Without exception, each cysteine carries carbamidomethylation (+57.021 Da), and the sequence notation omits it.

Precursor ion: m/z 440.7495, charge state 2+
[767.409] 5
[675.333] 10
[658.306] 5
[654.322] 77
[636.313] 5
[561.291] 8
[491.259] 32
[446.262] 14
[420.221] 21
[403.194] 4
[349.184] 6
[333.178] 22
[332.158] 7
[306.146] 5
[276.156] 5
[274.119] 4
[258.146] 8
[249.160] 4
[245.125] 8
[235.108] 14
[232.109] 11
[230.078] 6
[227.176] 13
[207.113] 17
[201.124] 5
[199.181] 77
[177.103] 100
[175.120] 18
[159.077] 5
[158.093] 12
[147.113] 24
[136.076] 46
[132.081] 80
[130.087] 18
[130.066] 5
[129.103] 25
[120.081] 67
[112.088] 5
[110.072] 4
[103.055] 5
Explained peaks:
175.120: y1 +R
349.184: y3 +SS
420.221: y4 +A
491.259: y5 +A
654.322: y6 +Y
767.409: y7 +I
227.176: b2 +LI
158.093: y1-NH3
245.125: y2-NH3
332.158: y3-NH3
403.194: y4-NH3
636.313: y6-H2O
199.181: a2
159.077: int. AS
207.113: int. YA-CO
235.108: int. YA
306.146: int. YAA
112.088: Imm-R-NH3
136.076: Imm-Y
Potential peptides:
1. LIYAASSR (confidence 99%)
Formula: C39H65N11O12; Intensity explained: 47%; Bonds covered: 6 of 7; Measured neutral mass: 879.484 Da; Specificity: one end was not made by the enzyme; Order not shown by the fragments: none

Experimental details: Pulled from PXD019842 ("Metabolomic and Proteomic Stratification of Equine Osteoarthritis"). Species of origin: Equus caballus. The sample was digested using trypsin. MS/MS acquired on Q Exactive.